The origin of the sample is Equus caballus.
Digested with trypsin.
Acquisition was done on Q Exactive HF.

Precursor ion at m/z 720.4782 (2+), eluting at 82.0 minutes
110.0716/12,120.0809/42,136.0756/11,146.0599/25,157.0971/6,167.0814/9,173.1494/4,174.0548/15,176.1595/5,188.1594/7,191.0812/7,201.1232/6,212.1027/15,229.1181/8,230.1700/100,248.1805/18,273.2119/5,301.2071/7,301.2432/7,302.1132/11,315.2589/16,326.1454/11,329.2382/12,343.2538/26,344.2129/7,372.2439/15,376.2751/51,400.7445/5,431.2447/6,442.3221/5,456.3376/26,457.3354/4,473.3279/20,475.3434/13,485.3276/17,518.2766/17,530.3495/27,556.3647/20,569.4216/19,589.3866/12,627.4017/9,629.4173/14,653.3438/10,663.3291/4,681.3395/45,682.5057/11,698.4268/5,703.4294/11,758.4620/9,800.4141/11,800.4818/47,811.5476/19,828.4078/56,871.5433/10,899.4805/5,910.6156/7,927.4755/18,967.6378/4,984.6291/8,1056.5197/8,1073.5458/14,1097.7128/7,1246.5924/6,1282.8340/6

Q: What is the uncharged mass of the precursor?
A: Subtract 1.00728 from the m/z and multiply the result by 2: 1438.942 Da.

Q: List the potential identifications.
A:
  [+229.1629]-ILLLEVGPK[+229.1629] | 99%

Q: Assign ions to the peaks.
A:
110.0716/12 unassigned,120.0809/42 unassigned,136.0756/11 unassigned,146.0599/25 unassigned,157.0971/6 unassigned,167.0814/9 unassigned,173.1494/4 unassigned,174.0548/15 unassigned,176.1595/5 unassigned,188.1594/7 unassigned,191.0812/7 unassigned,201.1232/6 unassigned,212.1027/15 unassigned,229.1181/8 unassigned,230.1700/100 whole tag,248.1805/18 unassigned,273.2119/5 unassigned,301.2071/7 unassigned,301.2432/7 unassigned,302.1132/11 unassigned,315.2589/16 a(1),326.1454/11 unassigned,329.2382/12 unassigned,343.2538/26 b(1),344.2129/7 unassigned,372.2439/15 unassigned,376.2751/51 y(1),400.7445/5 unassigned,431.2447/6 unassigned,442.3221/5 unassigned,456.3376/26 b(2),457.3354/4 unassigned,473.3279/20 y(2),475.3434/13 unassigned,485.3276/17 unassigned,518.2766/17 unassigned,530.3495/27 y(3),556.3647/20 unassigned,569.4216/19 b(3),589.3866/12 unassigned,627.4017/9 unassigned,629.4173/14 y(4),653.3438/10 unassigned,663.3291/4 unassigned,681.3395/45 unassigned,682.5057/11 b(4),698.4268/5 unassigned,703.4294/11 unassigned,758.4620/9 y(5),800.4141/11 unassigned,800.4818/47 unassigned,811.5476/19 b(5),828.4078/56 unassigned,871.5433/10 y(6),899.4805/5 unassigned,910.6156/7 b(6),927.4755/18 unassigned,967.6378/4 b(7),984.6291/8 y(7),1056.5197/8 unassigned,1073.5458/14 unassigned,1097.7128/7 y(8),1246.5924/6 unassigned,1282.8340/6 unassigned

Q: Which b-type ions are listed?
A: b1, b2, b3, b4, b5, b6 and b7.

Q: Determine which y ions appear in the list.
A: y1, y2, y3, y4, y5, y6, y7 and y8.

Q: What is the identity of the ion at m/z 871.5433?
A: m/z: 871.5433 | Ion: y(6) | Description: the last 6 residues (LEVGPK), charge 1+

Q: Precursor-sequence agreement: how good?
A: Using the theoretical m/z of 720.4837, one obtains an error of -7.7 ppm.